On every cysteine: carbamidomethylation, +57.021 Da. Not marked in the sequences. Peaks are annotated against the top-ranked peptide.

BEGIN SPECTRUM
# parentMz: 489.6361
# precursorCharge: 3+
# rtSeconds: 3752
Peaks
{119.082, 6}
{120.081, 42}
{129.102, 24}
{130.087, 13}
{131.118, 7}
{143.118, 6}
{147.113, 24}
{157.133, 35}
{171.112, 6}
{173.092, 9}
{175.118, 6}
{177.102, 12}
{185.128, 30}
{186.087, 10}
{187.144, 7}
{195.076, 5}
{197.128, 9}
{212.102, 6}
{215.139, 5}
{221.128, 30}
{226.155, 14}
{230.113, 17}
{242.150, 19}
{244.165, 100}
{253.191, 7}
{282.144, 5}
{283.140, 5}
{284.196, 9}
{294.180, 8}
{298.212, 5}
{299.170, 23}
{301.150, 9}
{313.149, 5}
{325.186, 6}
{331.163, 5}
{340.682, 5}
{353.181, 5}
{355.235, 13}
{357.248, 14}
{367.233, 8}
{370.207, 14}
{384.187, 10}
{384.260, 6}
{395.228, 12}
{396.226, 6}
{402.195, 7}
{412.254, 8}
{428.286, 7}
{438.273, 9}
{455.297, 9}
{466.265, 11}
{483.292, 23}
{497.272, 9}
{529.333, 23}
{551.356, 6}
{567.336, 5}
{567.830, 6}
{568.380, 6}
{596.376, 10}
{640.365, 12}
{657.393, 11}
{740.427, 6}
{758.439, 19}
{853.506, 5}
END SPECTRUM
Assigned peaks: y1 147.113 | y2 244.165 | y3 357.248 | y4 428.286 | y5 529.333 | y6 657.393 | y7 758.439 | b2 185.128 | b3 298.212 | b5 483.292 | b6 596.376 | y1-H2O 129.102 | y1-NH3 130.087 | y2-H2O 226.155 | y6-NH3 640.365 | y7-H2O 740.427 | y8-H2O 853.506 | b5-NH3 466.265 | a2 157.133 | a5 455.297 | a6 568.380 | internal-GL-CO 143.118 | internal-GL 171.112 | internal-TA 173.092 | internal-QG 186.087 | internal-LT-CO 187.144 | internal-LT-H2O 197.128 | internal-TQ-H2O 212.102 | internal-LT 215.139 | internal-TQ 230.113 | internal-IQ 242.150 | internal-QTA-H2O 283.140 | internal-GLL 284.196 | internal-IQG 299.170 | internal-QTA 301.150 | internal-TQT-H2O 313.149 | internal-TQT 331.163 | internal-AIQG 370.207 | internal-TQTA 402.195 | internal-IQGL 412.254
Candidate: LAIQGLLTQTALPK
Certainty: almost certain
Molecular formula: C67H119N17O19; Theoretical neutral mass: 1465.8868 Da; Mass error: -0.2 ppm; Intensity explained: 71%; Taxon: Phaeodactylum tricornutum; Order not shown by the fragments: L1-A2, Q4-G5

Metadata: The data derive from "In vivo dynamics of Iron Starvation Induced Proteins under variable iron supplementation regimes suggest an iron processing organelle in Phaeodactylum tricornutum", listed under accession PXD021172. Organism: Phaeodactylum tricornutum. Sample conditions: material: cells. Digestion: trypsin. The measurements were made on Q Exactive Plus.